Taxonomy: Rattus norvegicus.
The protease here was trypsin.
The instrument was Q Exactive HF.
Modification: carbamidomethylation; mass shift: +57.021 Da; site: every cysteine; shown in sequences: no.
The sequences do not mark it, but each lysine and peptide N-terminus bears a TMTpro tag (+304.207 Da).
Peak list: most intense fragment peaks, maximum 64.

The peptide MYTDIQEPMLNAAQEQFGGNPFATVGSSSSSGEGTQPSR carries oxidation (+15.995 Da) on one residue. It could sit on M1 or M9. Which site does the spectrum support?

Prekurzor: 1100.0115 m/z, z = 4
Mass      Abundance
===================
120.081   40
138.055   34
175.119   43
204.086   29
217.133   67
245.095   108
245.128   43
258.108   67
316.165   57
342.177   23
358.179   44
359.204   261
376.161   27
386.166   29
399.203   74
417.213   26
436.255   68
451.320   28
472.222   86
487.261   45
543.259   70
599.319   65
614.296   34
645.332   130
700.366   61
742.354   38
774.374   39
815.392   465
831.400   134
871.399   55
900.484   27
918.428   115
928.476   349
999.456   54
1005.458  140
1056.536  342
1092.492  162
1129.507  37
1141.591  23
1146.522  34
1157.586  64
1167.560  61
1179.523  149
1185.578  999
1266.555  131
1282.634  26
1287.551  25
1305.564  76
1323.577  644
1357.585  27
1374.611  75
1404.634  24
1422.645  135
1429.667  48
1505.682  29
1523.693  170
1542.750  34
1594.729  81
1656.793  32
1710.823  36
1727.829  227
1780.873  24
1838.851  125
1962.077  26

b4 at 815.392, b5 at 928.476 and b7 at 1185.578 will fit M9 but will not fit M1. Localized to M9: MYTDIQEPM[+15.9949]LNAAQEQFGGNPFATVGSSSSSGEGTQPSR.

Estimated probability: 0.99
Assignments: 120.081 immonium F, 175.119 y1, 217.133 int. PF-CO, 245.095 int. PM[+15.9949], 245.128 int. PF, 258.108 int. QE, 316.165 int. PFA, 342.177 y3-NH3, 358.179 int. PM[+15.9949]L, 359.204 y3, 376.161 int. FGGN, 386.166 int. QEQ, 417.213 int. PFAT, 436.255 b1, 472.222 int. PM[+15.9949]LN, 487.261 y4, 543.259 int. PM[+15.9949]LNA, 599.319 b2, 614.296 int. PM[+15.9949]LNAA, 645.332 y6, 700.366 b3, 774.374 y7, 815.392 b4, 831.400 y8, 871.399 y18 2+, 900.484 a5, 918.428 y9, 928.476 b5, 1005.458 y10, 1056.536 b6, 1092.492 y11, 1157.586 a7, 1167.560 b7-H2O, 1179.523 y12, 1185.578 b7, 1266.555 y13, 1282.634 b8, 1305.564 y14-H2O, 1323.577 y14, 1404.634 y15-H2O, 1422.645 y15, 1429.667 b9, 1505.682 y16-H2O, 1523.693 y16, 1542.750 b10, 1594.729 y17, 1656.793 b11, 1727.829 b12, 1838.851 y19